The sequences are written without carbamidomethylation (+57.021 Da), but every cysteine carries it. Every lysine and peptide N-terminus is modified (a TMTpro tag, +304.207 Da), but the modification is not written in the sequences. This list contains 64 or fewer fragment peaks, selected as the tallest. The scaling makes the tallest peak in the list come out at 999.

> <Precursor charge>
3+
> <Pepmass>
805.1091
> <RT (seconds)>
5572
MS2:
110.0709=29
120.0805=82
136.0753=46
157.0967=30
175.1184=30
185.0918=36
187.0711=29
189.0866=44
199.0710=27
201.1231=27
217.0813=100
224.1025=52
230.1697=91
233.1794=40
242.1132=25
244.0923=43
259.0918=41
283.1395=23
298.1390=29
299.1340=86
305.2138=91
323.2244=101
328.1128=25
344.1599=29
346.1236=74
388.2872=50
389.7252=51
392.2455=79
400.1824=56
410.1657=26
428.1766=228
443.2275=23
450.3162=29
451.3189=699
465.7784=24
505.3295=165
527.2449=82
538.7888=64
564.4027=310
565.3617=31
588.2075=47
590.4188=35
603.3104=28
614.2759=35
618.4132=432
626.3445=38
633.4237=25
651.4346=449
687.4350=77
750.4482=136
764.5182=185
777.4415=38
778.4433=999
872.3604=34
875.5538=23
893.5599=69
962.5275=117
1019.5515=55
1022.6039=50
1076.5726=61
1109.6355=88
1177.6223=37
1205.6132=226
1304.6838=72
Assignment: SLLCPSGGEVSEELSLK (very high)
PTMs: only the fixed ones | Formula: C92[13C]14H179N21[15N]4O35S | Explained intensity: 82% | Bond coverage: 15 of 16 | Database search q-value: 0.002 | Source protein: Alpha-2-macroglobulin (A2M, P01023) | Residues: 918-934 | Order not fixed by the main ion series: P5-S6
Fragment assignments: 157.10 [int(PS-CO)] | 185.09 [int(PS)] | 187.07 [int(GE)] | 189.09 [int(SE-CO)] | 199.07 [int(SE-H2O)] | 201.12 [int(LS)] | 217.08 [int(SE)] | 224.10 [int(PSG-H2O)] | 242.11 [int(PSG)] | 244.09 [int(GGE)] | 259.09 [int(EE)] | 299.13 [int(PSGG)] | 305.21 [intact tag] | 328.11 [int(SEE-H2O)] | 346.12 [int(SEE)] | 392.25 [b1] | 428.18 [int(PSGGE)] | 451.32 [y1] | 505.33 [b2] | 527.24 [int(PSGGEV)] | 564.40 [y2] | 590.42 [a3] | 618.41 [b3] | 633.42 [y3-H2O] | 651.43 [y3] | 750.45 [a4] | 764.52 [y4] | 778.44 [b4] | 875.55 [y5-H2O] | 893.56 [y5] | 962.53 [b6] | 1019.55 [b7] | 1022.60 [y6] | 1076.57 [b8] | 1109.64 [y7] | 1177.62 [a9] | 1205.61 [b9] | 1304.68 [b10]

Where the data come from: Origin (species): Homo sapiens. Cleavage enzyme: trypsin. Recorded with HCD fragmentation (instrument: Orbitrap Exploris 480).